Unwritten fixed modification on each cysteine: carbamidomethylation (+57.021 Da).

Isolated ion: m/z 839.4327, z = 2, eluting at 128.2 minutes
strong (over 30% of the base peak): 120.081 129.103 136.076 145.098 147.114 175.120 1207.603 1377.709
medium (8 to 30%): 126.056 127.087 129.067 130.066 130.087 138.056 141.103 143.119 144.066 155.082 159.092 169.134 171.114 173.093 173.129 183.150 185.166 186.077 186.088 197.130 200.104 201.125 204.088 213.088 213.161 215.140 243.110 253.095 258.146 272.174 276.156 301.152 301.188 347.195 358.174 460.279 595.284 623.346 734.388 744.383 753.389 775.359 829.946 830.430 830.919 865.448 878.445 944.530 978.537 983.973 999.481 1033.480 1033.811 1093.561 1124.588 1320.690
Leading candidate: TAQGLNDLNQYLAEK, confident, 99%
PTMs: none
Formula: C72H116N20O26
Calculated monoisotopic mass: 1676.8370 Da
Mass error: +8.3 ppm
Explained intensity: 56%
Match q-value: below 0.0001
Protein: Elongation factor 1-beta' (P29522)
Organism: Bombyx mori
Measured neutral mass: 1676.851 Da
Residues whose order the peaks leave open: T1-A2, N9-Q10
Interpreted peaks:
y1-H2O: 129.103
y1-NH3: 130.087
Y immonium: 136.076
GL-CO internal: 143.119
a2: 145.098
y1: 147.114
b2-H2O: 155.082
GL internal: 171.114
b2: 173.093
QG internal: 186.088
AQ internal: 200.104
NQ internal: 243.110
y2-H2O: 258.146
y2: 276.156
b3: 301.152
y3: 347.195
b4: 358.174
y4: 460.279
y5: 623.346
y13-H2O(2+): 744.383
y13(2+): 753.389
p-H2O(2+): 830.430
p-NH3(2+): 830.919
y7: 865.448
y8: 978.537
y9: 1093.561
y10: 1207.603
y11: 1320.690
y12: 1377.709

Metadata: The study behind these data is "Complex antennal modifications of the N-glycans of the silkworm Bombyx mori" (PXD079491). Organism: Bombyx mori. Recorded for this sample: extract: HILIC glycopeptide enrichment, trypsin in-solution digest. The peptides result from digestion with trypsin. Instrument used: Q Exactive HF. Fragmentation used: HCD.